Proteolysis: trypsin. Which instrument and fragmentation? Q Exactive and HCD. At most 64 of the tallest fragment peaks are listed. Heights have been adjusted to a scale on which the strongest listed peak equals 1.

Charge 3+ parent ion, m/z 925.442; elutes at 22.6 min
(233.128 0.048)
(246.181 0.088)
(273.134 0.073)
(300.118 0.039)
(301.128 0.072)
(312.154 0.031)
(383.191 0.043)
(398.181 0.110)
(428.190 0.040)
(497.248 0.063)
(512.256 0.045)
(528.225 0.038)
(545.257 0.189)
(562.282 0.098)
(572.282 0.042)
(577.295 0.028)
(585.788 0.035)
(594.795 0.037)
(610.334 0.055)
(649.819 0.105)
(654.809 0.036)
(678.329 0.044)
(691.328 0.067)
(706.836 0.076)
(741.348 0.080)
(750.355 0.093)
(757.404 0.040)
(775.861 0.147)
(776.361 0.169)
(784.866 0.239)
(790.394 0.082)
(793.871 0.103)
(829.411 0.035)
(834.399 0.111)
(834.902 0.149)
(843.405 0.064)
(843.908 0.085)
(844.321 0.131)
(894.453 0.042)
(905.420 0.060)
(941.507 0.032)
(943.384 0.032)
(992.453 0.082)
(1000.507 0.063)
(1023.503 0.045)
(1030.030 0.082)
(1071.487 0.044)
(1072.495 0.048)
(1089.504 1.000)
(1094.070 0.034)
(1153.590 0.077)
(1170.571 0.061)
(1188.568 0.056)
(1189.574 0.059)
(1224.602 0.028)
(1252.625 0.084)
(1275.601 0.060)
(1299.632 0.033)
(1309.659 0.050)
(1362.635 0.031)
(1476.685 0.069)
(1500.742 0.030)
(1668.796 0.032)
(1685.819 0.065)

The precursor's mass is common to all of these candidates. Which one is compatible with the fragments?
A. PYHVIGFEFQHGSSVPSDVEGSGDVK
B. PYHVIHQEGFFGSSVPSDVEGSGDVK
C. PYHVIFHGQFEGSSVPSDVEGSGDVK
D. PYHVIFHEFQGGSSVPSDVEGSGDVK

PYHVIFHEFQGGSSVPSDVEGSGDVK, choice D.

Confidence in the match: 0.99
Peaks accounted for:
y2 246.18
y6 562.28
y7 691.33
y8 790.39
y9 905.42
y10 992.45
y11 1089.50
y11²⁺ 545.26
y12 1188.57
y12²⁺ 594.80
y13 1275.60
y14 1362.64
y16 1476.69
b3 398.18
b4 497.25
b5 610.33
b6 757.40
b7 894.45
b8 1023.50
b8²⁺ 512.26
b9 1170.57
b9²⁺ 585.79
b10²⁺ 649.82
b11²⁺ 678.33
b12²⁺ 706.84
b13²⁺ 750.36
b14²⁺ 793.87
b15 1685.82
b15²⁺ 843.41
y6-NH3²⁺ 273.13
y11-H2O 1071.49
b13-H2O²⁺ 741.35
b14-H2O²⁺ 784.87
b15-H2O²⁺ 834.40
a2 233.13
int. PSD 300.12
int. YH 301.13
int. PSDVE 528.23
b15-H2O²⁺+i 834.90
b15²⁺+i 843.91
y11-H2O+i 1072.50
y12+i 1189.57